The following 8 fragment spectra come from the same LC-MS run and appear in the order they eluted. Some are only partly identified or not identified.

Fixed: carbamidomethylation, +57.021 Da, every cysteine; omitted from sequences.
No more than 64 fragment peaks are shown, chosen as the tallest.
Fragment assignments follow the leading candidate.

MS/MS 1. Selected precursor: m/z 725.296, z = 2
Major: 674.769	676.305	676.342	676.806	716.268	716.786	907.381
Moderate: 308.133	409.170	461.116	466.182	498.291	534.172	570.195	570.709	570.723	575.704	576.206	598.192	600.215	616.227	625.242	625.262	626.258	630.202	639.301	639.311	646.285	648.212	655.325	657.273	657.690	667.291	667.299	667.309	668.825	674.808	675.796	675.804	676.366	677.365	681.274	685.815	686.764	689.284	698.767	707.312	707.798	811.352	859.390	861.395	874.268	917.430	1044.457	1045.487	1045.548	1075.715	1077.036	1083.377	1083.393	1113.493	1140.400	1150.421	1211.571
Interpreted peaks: y6 (639.311), y8 (859.390), y10 (1044.457), y12²⁺ (674.769), b4 (534.172), b6 (648.212), b10 (1083.393), b11 (1140.400), b11²⁺ (570.709), y11-H3PO4 (1113.493), b3-H3PO4 (308.133), b6-H2O (630.202), prec-H3PO4²⁺ (676.305), prec-NH3²⁺ (716.786), prec-H3PO4²⁺ M+1 (676.806)
Rank 1: THS[Phospho]QGGYGSQGYK - 0.95
Modified residues: phosphorylation on S3

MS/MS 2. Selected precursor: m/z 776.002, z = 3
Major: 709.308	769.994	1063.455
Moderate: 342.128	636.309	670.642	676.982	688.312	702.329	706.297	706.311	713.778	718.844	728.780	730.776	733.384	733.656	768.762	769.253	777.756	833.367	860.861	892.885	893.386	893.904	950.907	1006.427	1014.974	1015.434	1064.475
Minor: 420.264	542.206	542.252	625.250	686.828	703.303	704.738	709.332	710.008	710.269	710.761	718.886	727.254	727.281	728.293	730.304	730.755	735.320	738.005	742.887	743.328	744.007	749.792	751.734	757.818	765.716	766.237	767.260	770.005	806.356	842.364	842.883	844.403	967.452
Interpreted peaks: y9²⁺ (542.252), y13²⁺ (735.320), y15²⁺ (842.364), y16²⁺ (892.885), y19²⁺ (1063.455), b5 (542.206), y15-H2O²⁺ (833.367), y18-NH3²⁺ (1006.427), b6-H2O (625.250), prec-H3PO4³⁺ (743.328), prec-H2O³⁺ (769.994), y16²⁺ M+1 (893.386)
Rank 1: EAPEDTVDAGEEGS[Phospho]RREEAAK - 0.90
Modified residues: phosphorylation on S14
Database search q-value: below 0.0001

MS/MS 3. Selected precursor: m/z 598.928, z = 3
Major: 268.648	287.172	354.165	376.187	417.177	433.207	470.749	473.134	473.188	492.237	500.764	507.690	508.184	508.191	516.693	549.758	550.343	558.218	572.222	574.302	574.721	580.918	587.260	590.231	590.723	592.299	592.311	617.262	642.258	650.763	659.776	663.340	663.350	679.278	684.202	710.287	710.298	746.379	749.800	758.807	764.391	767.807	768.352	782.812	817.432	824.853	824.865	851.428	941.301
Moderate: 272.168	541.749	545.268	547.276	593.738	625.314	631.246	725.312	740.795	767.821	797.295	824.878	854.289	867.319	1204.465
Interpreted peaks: y6 (592.299), y7 (663.340), y8 (764.391), y9 (851.428), y12²⁺ (659.776), y13²⁺ (710.298), y14²⁺ (767.807), b3 (376.187), y6-H2O (574.302), y8-H2O (746.379), y12-H2O²⁺ (650.763), y14-H2O²⁺ (758.807)
Rank 1: FLDTSHY[Phospho]STAGSSSVR - 0.90
Modified residues: phosphorylation on Y7

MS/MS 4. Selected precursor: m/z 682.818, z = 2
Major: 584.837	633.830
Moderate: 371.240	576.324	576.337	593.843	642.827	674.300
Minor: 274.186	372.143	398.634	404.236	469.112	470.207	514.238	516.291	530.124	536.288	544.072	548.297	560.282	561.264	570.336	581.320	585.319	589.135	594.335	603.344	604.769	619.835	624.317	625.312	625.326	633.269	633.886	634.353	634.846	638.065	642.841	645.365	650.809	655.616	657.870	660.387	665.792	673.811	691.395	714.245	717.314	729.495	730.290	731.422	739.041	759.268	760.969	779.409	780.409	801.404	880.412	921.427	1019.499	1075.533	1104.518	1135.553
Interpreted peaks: y2 (274.186), y3 (371.240), y9²⁺ (604.769), prec-H3PO4²⁺ (633.830), prec-H2O²⁺ (673.811), prec-NH3²⁺ (674.300)
Rank 1: RRS[Phospho]FSIS[Phospho]PVR - 0.45 / RRSFS[Phospho]IS[Phospho]PVR - 0.35 / RRS[Phospho]FS[Phospho]ISPVR - 0.05

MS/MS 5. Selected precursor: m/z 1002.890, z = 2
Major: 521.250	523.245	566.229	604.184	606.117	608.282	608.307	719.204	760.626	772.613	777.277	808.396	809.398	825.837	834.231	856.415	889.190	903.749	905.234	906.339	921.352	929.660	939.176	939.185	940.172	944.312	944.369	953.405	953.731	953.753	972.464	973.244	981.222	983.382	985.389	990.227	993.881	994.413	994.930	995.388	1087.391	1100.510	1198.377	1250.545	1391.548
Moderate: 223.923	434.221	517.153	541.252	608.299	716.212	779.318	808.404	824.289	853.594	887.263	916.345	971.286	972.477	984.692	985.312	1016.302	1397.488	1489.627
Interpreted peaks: y3 (434.221), y4 (521.250), y5 (608.282), y7 (808.396), y9 (1100.510), b3 (517.153), b4 (604.184), b5 (719.204), b11 (1397.488), b7-H2O (887.263), b8-H2O (1016.302), prec-H2O²⁺ (993.881)
Rank 1: IY[Phospho]CSDGEEYTVSSCVR - 0.90 / IYCS[Phospho]DGEEYTVSSCVR - 0.10
Modified residues: phosphorylation on Y2
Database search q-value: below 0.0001

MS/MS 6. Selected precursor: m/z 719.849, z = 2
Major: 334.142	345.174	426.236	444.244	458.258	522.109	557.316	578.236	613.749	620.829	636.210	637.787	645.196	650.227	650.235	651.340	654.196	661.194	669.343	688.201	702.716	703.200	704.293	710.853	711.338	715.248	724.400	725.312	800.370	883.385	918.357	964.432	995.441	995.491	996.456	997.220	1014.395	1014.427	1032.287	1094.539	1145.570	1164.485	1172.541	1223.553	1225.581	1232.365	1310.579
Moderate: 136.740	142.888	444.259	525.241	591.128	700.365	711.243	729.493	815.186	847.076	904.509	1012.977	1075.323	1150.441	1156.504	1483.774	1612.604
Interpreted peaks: y7 (995.441), y9 (1223.553), y10 (1310.579), b3 (345.174), b4 (444.244), y4-H2O (458.258), b4-H2O (426.236), b10-H2O²⁺ (637.787), prec-NH3²⁺ (711.338)
Rank 1: KSEVLYY[Phospho]TVEK - 0.65 / KSEVLY[Phospho]YTVEK - 0.25

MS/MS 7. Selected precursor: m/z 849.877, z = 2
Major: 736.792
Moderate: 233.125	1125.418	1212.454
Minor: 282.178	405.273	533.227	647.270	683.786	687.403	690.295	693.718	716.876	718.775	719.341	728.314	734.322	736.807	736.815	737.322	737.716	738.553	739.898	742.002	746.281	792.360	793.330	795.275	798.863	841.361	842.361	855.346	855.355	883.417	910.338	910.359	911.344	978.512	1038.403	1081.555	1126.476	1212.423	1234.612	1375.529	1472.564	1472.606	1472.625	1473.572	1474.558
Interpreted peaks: y6 (910.338), y7 (1038.403), y8 (1125.418), y9 (1212.454), y10 (1375.529), y11 (1472.564), y11²⁺ (736.792), y12²⁺ (793.330), prec-NH3²⁺ (841.361), y11 M+1 (1473.572)
Rank 1: IIPYSSQY[Phospho]EEAYR - 0.60 / IIPYSSQYEEAY[Phospho]R - 0.40

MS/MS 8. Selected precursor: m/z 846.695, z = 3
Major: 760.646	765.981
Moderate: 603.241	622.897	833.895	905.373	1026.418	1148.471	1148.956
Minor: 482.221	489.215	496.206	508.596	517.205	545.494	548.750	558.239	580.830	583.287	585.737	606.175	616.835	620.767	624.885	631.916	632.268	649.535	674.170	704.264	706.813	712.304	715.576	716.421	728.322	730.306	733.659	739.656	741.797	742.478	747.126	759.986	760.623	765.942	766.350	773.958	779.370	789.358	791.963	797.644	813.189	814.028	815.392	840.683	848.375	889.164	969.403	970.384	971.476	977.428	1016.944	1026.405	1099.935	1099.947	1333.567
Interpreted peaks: y7 (779.370), y9²⁺ (517.205), y10²⁺ (585.737), y13²⁺ (741.797), y17²⁺ (969.403), y18²⁺ (1026.405), y19²⁺ (1099.947), y20²⁺ (1148.471), y20³⁺ (765.981), y18-H3PO4²⁺ (977.428), b5-H2O (583.287), prec-H3PO4³⁺ (814.028), prec-H2O³⁺ (840.683)
Rank 1: EIPFNEDPNPNTHSS[Phospho]GPST[Phospho]PLK - 0.25 / EIPFNEDPNPNTHS[Phospho]SGPST[Phospho]PLK - 0.25 / EIPFNEDPNPNTHSS[Phospho]GPS[Phospho]TPLK - 0.15 / EIPFNEDPNPNTHS[Phospho]SGPS[Phospho]TPLK - 0.15

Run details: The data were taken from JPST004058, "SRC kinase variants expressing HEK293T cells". Sample source (organism): Homo sapiens. Sample conditions: strain: HEK293T; material: cell lysate; extract: TiO2 phosphopeptide enrichment. Enzymatic digestion was performed using trypsin.